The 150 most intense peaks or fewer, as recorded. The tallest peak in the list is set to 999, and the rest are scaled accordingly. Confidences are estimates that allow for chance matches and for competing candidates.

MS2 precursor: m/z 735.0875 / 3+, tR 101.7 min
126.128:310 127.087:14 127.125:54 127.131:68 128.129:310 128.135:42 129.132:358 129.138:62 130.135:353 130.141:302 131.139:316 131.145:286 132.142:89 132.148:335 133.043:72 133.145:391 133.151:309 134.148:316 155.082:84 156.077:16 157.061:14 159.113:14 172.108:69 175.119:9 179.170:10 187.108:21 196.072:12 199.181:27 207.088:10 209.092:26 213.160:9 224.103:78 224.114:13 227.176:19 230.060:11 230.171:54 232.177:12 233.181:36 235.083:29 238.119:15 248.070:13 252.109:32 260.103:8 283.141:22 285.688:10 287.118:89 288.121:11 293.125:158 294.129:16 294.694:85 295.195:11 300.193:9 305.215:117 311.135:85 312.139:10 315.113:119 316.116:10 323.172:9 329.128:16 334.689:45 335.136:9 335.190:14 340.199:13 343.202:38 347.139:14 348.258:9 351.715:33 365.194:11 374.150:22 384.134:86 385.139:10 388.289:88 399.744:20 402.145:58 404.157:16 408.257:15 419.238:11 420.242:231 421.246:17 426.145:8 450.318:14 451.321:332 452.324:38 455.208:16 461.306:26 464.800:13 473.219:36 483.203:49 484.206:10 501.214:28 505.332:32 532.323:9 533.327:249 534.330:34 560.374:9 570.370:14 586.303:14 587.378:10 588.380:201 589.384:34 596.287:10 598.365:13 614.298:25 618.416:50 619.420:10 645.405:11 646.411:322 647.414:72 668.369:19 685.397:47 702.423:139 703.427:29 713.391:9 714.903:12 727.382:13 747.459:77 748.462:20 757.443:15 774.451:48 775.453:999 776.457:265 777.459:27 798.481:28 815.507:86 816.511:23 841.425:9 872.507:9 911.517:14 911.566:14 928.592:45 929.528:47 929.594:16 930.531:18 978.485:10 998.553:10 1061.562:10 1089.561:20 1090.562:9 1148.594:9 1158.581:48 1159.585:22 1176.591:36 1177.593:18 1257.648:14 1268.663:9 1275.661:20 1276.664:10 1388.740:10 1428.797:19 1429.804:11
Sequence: (+304.21)-DLLEPGC(+57.02)SVLLNHK(+304.21)
Est. probability: 99%
Also possible: none found
Bond coverage: 13 of 13
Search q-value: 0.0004
From protein: 26S proteasome regulatory subunit 4 (Psmc1, P62193)
Position in protein: 142-155
Neutral mass: 2202.241 Da
Order taken from the database: none
Marked peaks:
reporter ion: 126.128
PG-28 internal: 127.087
reporter ion: 127.125
reporter ion: 127.131
reporter ion: 128.129
reporter ion: 128.135
reporter ion: 129.132
reporter ion: 129.138
reporter ion: 130.135
reporter ion: 130.141
reporter ion: 131.139
reporter ion: 131.145
reporter ion: 132.142
reporter ion: 132.148
imm. C(cam): 133.043
reporter ion: 133.145
reporter ion: 133.151
reporter ion: 134.148
PG internal: 155.082
SV-28 internal: 159.113
SV internal: 187.108
LL-28 internal: 199.181
VL internal: 213.160
NH-28 internal: 224.114
LL internal: 227.176
C(+57.02)S-18 internal: 230.060
C(+57.02)S internal: 248.070
NH internal: 252.109
y2(2+): 294.694
y2(2+) M+1: 295.195
SVL internal: 300.193
tag ion: 305.215
PGC(+57.02) internal: 315.113
PGC(+57.02) internal M+1: 316.116
C(+57.02)SV-18 internal: 329.128
y3-17(2+): 343.202
C(+57.02)SV internal: 347.139
y3(2+): 351.715
LNH internal: 365.194
y4-17(2+): 399.744
PGC(+57.02)S internal: 402.145
GC(+57.02)SV internal: 404.157
y4(2+): 408.257
b1: 420.242
b1 M+1: 421.246
y1: 451.321
y1 M+1: 452.324
y5(2+): 464.800
PGC(+57.02)SV internal: 501.214
a2: 505.332
b2: 533.327
b2 M+1: 534.330
y2-18: 570.370
y2: 588.380
y2 M+1: 589.384
PGC(+57.02)SVL internal: 614.298
a3: 618.416
a3 M+1: 619.420
b3: 646.411
b3 M+1: 647.414
y3-17: 685.397
y3: 702.423
y3 M+1: 703.427
y10(2+): 714.903
a4: 747.459
a4 M+1: 748.462
b4-18: 757.443
b4: 775.453
b4 M+1: 776.457
b4 M+2: 777.459
y4-17: 798.481
y4: 815.507
y4 M+1: 816.511
b5: 872.507
b6-18: 911.517
y5-17: 911.566
y5: 928.592
b6: 929.528
y5 M+1: 929.594
b6 M+1: 930.531
a7: 1061.562
b7: 1089.561
b7 M+1: 1090.562
a8: 1148.594
b8-18: 1158.581
b8-18 M+1: 1159.585
b8: 1176.591
b8 M+1: 1177.593
b9-18: 1257.648
b9: 1275.661
b9 M+1: 1276.664
b10: 1388.740
y10: 1428.797
y10 M+1: 1429.804

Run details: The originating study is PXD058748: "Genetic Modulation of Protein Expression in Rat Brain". Sample from Rattus norvegicus. Recorded for this sample: material: whole brain. Digest: trypsin. Instrument = Orbitrap Fusion; fragmentation = HCD.